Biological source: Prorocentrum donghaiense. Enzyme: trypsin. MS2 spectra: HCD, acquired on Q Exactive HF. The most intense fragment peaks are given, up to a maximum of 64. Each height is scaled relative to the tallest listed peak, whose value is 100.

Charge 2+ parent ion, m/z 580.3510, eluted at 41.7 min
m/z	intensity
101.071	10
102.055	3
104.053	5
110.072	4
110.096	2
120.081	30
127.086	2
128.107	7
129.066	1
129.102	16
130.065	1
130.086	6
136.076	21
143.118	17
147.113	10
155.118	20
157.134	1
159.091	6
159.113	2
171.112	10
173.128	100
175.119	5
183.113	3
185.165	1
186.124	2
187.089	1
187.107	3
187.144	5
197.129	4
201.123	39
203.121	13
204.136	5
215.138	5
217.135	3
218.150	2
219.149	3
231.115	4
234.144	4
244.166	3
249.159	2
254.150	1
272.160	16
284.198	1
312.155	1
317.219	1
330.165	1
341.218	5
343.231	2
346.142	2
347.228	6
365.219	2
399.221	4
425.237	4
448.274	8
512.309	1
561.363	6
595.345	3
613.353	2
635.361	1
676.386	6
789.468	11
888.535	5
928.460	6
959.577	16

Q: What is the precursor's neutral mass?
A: Take the m/z, subtract 1.00728, multiply what remains by 2, and you get 1158.687 Da.

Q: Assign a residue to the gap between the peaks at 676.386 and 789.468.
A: Gap: 113.082 | Match: leucine or isoleucine (L/I) | Residue mass: 113.084

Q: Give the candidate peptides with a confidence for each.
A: TVAVLDITLSK
Conf.: 99%
Also possible: none close

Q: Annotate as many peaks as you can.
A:
| m/z | ion |
|---|---|
| 173.128 | a2 |
| 201.123 | b2 |
| 143.118 | int(VA-CO) |
| 272.160 | b3 |
| 959.577 | y9 |
| 129.102 | y1-H2O |
| 789.468 | y7 |
| 171.112 | int(VA) |
| 147.113 | y1 |
| 448.274 | y4 |
| 676.386 | y6 |
| 130.086 | y1-NH3 |
| 561.363 | y5 |
| 347.228 | y3 |
| 187.144 | int(IT-CO) |
| 215.138 | int(IT) |
| 888.535 | y8 |
| 234.144 | y2 |
| 399.221 | int(AVLD) |
| 197.129 | int(IT-H2O) |
| 244.166 | a3 |
| 183.113 | b2-H2O |
| 330.165 | int(DIT) |
| 312.155 | int(DIT-H2O) |
| 284.198 | int(AVL) |
| 254.150 | b3-H2O |

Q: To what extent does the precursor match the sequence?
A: The calculated m/z equals 580.3503; accordingly, the error equals +1.3 ppm.

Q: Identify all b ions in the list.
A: b2 and b3.

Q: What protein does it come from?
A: DNA/RNA-binding protein Alba-like domain-containing protein (PCOR1329_LOCUS60838, A0ABN9VVC2, Prorocentrum cordatum), residues 104 to 114; the same sequence is also encoded elsewhere (other genes: 2).

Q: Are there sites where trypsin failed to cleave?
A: No site was missed.